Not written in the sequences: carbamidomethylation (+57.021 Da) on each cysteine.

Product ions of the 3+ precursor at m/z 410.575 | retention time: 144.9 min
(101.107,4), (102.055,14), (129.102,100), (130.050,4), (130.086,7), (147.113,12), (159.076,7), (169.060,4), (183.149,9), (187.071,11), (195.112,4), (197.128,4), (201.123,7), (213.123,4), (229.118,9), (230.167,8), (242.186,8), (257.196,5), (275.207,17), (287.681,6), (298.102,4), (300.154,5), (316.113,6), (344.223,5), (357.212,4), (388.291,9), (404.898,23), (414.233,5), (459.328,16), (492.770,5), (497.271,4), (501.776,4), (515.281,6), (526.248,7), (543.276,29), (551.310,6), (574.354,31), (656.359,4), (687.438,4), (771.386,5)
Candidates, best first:
  KVEGEIDALKK, 0.99
PTMs: none
Calculated monoisotopic mass: 1228.7027 Da
Explained intensity: 93%
Bonds covered: 10 of 10
Observed mass: 1228.703 Da
Identified fragments:
- 147.113: y1
- 275.207: y2
- 388.291: y3
- 459.328: y4
- 230.167: y4++
- 574.354: y5
- 287.681: y5++
- 687.438: y6
- 344.223: y6++
- 501.776: y9++
- 551.310: y10++
- 357.212: b3
- 414.233: b4
- 543.276: b5
- 656.359: b6
- 771.386: b7
- 129.102: y1-H2O
- 130.086: y1-NH3
- 257.196: y2-H2O
- 492.770: y9-H2O++
- 526.248: b5-NH3
- 101.107: a1
- 515.281: a5
- 404.898: precursor-NH3+++
- 159.076: internal EG-CO
- 169.060: internal EG-H2O
- 187.071: internal EG
- 201.123: internal VE-CO
- 229.118: internal VE
- 242.186: internal LK
- 298.102: internal EGE-H2O
- 300.154: internal GEI
- 316.113: internal EGE
- 102.055: E immonium

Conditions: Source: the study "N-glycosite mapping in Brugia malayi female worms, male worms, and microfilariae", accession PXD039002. Sample organism: Brugia malayi. enzyme=trypsin. The instrument in this experiment was Q Exactive.